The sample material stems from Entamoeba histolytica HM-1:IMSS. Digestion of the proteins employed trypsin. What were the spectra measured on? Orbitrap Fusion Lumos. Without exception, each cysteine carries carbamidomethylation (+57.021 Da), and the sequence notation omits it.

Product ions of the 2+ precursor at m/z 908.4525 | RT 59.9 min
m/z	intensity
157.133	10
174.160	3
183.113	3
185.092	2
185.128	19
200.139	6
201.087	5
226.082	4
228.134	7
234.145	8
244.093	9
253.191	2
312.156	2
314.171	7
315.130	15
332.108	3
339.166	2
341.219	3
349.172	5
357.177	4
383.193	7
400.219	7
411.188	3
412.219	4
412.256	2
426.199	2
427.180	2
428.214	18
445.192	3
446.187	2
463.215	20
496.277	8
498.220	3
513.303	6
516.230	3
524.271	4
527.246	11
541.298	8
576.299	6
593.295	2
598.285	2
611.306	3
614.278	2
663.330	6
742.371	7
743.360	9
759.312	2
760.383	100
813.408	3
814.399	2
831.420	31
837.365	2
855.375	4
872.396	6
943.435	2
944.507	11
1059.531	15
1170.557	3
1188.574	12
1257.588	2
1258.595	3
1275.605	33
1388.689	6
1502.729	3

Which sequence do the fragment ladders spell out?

Taking the precursor at m/z 908.4525 with its charge of 2+, we get a neutral mass of 1814.890 Da.

y ladder, read from the C-terminal end, beginning with water plus a proton (19.018):
y2 234.145: +215.127 = maybe K + S; order not shown
y3 349.172: +115.027 = D
y4 463.215: +114.043 = N
y5 576.299: +113.084 = L/I
y6 663.330: +87.031 = S
y7 760.383: +97.053 = P
y8 831.420: +71.037 = A
y9 944.507: +113.087 = L/I
y10 1059.531: +115.024 = D
y11 1188.574: +129.043 = E
y12 1275.605: +87.031 = S
y13 1388.689: +113.084 = L/I
y14 1502.729: +114.040 = N
The gap from the last y ion to the whole peptide (MH+) is 313.17, which corresponds to a stretch of undetermined residues

Reading from the N-terminal end, the b series starts at a proton (1.007):
b2 185.128: +184.121 = maybe A + L/I; order not shown
b3 314.171: +129.043 = E
b4 428.214: +114.043 = N
b5 541.298: +113.084 = L/I
b(n) 872.396: +331.098 = a stretch of undetermined residues

Reading, N- to C-terminus: <184.121>ENLSEDLAPSLND<215.127> (unresolved stretches are given as masses). L = Leu or Ile.

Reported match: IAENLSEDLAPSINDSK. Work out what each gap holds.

IA accounts for the 184.121 gap (calc. 184.121).
SK accounts for the 215.127 gap (calc. 215.127).
Total: 1814.890 Da calculated, 1814.890 Da from the precursor.

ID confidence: almost certain, 99%
Assignments:
  157.133 a2
  185.092 int. PS
  185.128 b2
  200.139 int. NL-CO
  201.087 int. AE
  226.082 int. EN-H2O
  228.134 int. NL
  234.145 y2
  244.093 int. EN
  314.171 b3
  315.130 int. AEN
  332.108 int. SED
  339.166 int. ENL-H2O
  349.172 y3
  357.177 int. ENL
  400.219 a4
  411.188 b4-NH3
  412.219 int. PSIN
  428.214 b4
  445.192 int. LSED
  446.187 y4-NH3
  463.215 y4
  513.303 a5
  524.271 b5-NH3
  527.246 int. PSIND
  541.298 b5
  576.299 y5
  611.306 b6-NH3
  614.278 int. PSINDS
  663.330 y6
  742.371 y7-H2O
  743.360 y7-NH3
  760.383 y7
  813.408 y8-H2O
  814.399 y8-NH3
  831.420 y8
  855.375 b8-NH3
  872.396 b8
  944.507 y9
  1059.531 y10
  1170.557 y11-H2O
  1188.574 y11
  1257.588 y12-H2O
  1258.595 y12-H2O 13C
  1275.605 y12
  1388.689 y13
  1502.729 y14